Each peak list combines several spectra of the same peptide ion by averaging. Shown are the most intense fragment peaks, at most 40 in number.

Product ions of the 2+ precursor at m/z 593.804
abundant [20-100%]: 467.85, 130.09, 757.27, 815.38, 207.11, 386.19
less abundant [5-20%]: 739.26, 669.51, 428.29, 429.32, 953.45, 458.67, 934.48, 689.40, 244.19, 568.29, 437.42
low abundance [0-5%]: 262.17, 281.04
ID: YAHTHFPSVK
Confidence in the match: 0.60
Next best: another sequence or form, probability 0.40
Annotation: 130.09 = y1-NH3+; 207.11 = a2+; 467.85 = y8-H2O++; 739.26 = b6-H2O+; 757.27 = b6+; 815.38 = y7+; 934.48 = y8-H2O+

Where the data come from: Species of origin: Zea mays. Fragmentation | HCD. Fragment m/z values are accurate only to about 0.5.